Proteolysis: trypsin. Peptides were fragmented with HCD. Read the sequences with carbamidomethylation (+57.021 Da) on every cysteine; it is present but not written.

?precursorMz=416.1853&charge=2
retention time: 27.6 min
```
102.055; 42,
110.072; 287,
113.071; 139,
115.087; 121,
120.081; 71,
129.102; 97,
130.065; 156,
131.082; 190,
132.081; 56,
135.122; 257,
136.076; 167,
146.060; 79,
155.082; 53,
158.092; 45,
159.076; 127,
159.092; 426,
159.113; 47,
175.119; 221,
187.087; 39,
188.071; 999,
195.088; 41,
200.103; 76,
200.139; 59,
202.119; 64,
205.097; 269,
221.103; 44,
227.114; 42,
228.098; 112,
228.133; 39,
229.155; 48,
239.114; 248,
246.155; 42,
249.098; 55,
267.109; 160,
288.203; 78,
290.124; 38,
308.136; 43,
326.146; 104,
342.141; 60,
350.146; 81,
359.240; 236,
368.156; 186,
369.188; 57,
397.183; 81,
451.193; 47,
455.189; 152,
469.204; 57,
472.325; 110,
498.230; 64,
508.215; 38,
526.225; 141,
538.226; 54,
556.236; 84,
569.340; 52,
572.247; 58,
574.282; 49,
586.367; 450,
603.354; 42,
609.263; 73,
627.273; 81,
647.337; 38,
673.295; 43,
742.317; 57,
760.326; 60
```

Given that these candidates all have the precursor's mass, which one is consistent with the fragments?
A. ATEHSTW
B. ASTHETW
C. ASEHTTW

ASTHETW, labeled B.

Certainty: very high
Assigned peaks:
immonium E	102.055
immonium H	110.072
a2	131.082
b2	159.076
immonium W	159.092
y1-H2O	187.087
y1	205.097
int STH-H2O	308.136
int STH	326.146
int THE-H2O	350.146
int THE	368.156
a4	369.188
b4	397.183
int STHE	455.189
int THET	469.204
a5	498.230
b5-H2O	508.215
b5	526.225
y4	572.247
b6-H2O	609.263
b6	627.273
y5	673.295
y6-H2O	742.317
y6	760.326